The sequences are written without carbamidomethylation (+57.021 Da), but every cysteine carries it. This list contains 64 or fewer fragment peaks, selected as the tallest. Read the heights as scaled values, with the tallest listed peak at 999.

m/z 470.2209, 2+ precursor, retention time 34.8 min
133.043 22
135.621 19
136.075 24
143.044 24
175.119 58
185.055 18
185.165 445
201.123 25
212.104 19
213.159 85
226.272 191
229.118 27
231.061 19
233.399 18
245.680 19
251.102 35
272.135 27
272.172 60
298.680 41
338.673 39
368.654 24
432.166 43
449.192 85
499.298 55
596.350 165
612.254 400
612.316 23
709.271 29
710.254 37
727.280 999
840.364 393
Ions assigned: 175.119 y1, 449.192 y3, 612.254 y4, 727.280 y5, 840.364 y6, 213.159 b2, 272.135 y2-NH3, 432.166 y3-NH3, 709.271 y5-H2O, 710.254 y5-NH3, 185.165 a2, 201.123 int(LD-CO), 229.118 int(LD), 133.043 imm C(cam), 136.075 imm Y
Best match: VLDYCNR
Chance of being right: 99%
Chemical formula: C39H62N12O13S | Monoisotopic mass: 938.4280 Da | Precursor mass error: -0.8 ppm | Cleavages seen: 5 of 6 | Protein match: Eukaryotic translation initiation factor 3 subunit C (CHLRE_04g217550v5, A0A2K3DTD5) | Residues: 403-409 | Residues the ladder does not order: C5-N6

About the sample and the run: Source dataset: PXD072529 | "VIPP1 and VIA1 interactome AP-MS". Species in the dataset: Synechocystis sp. PCC 6803 and Chlamydomonas reinhardtii. The sample: extract: co-immunoprecipitation eluate, in-gel trypsin digest. Proteolysis was carried out with trypsin. Fragmented using HCD.